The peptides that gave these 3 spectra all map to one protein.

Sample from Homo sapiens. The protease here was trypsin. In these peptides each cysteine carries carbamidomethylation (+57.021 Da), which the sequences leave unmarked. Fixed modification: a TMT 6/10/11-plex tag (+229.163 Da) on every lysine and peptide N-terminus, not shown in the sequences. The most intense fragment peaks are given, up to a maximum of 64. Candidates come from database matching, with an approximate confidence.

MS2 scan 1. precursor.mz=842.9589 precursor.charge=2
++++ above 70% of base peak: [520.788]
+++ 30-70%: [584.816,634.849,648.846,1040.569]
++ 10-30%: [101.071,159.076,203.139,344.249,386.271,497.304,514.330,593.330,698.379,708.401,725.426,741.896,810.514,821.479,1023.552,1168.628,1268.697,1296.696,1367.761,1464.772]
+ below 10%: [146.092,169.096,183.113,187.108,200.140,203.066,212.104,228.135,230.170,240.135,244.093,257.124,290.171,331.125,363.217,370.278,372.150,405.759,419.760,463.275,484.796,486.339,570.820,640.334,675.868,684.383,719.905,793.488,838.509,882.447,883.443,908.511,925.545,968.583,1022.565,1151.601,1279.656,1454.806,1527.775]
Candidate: RQPNISDQQVSAL, firm, 99%
Peak labels:
520.788 b7^2
648.846 b9^2
1040.569 b7
584.816 b8^2
1168.628 b8
159.076 int(SA)
101.071 imm. Q
1268.697 a9
386.271 b1
708.401 b4-NH3
821.479 b5-NH3
810.514 a5
203.139 y2
1464.772 b11-H2O
725.426 b4
1296.696 b9
514.330 b2
497.304 b2-NH3
698.379 b10^2
741.896 b11^2
230.170 tag ion
257.124 int(QQ)
1022.565 b7-H2O
200.140 int(NI-CO)
640.334 b9-NH3^2
244.093 int(DQ)
1279.656 b9-NH3
212.104 int(PN)
290.171 y3
838.509 b5
169.096 int(VS-H2O)
1151.601 b8-NH3
486.339 a2
925.545 b6
187.108 int(VS)
331.125 int(SDQ)
908.511 b6-NH3
372.150 int(DQQ)
228.135 int(NI)
203.066 int(SD)
463.275 b6^2

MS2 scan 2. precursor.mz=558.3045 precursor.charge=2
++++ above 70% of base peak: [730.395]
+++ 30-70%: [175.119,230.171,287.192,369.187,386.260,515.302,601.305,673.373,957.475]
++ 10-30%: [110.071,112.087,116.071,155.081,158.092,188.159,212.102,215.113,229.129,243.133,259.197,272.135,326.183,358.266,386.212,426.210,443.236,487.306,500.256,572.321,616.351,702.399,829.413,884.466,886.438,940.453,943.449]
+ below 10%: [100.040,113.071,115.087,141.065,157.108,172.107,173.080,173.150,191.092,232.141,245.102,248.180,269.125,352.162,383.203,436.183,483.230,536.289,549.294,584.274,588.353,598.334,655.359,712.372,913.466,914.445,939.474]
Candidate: GVETGGPGGR, firm, 99%
Peak labels:
730.395 b6
230.171 tag ion
601.305 y7
515.302 b3
175.119 y1
369.187 y4-NH3
673.373 b5
287.192 b1
386.260 b2
358.266 a2
158.092 y1-NH3
112.087 imm. R-NH3
500.256 y6
616.351 b4
884.466 b8
426.210 y5-NH3
155.081 int(GP)
702.399 a6
386.212 y4
487.306 a3
212.102 int(GGP)
443.236 y5
259.197 a1
215.113 y2-NH3
829.413 y9
272.135 y3-NH3
483.230 y6-NH3
655.359 b5-H2O
269.125 int(GGPG)
549.294 precursor-H2O^2
588.353 a4
232.141 y2
157.108 y1-H2O
598.334 b4-H2O
584.274 y7-NH3

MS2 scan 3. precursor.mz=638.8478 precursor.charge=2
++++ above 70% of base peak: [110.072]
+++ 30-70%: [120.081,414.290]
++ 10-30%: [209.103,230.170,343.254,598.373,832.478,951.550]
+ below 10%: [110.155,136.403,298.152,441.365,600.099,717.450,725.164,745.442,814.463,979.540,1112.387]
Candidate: LAPSFSFHAA, firm, 99%
Peak labels:
110.072 imm. H
414.290 b2
120.081 imm. F
832.478 b6
230.170 tag ion
209.103 int(HA)
343.254 b1
951.550 a7
598.373 b4
298.152 y3
745.442 b5
979.540 b7
814.463 b6-H2O
717.450 a5

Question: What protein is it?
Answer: Dual specificity tyrosine-phosphorylation-regulated kinase 1A (DYRK1A, Q13627).

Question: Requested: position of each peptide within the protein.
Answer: LAPSFSFHAA (17-26), RQPNISDQQVSAL (44-56), GVETGGPGGR (428-437).

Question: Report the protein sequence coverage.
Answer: Of 763 residues, they cover 33 (4%).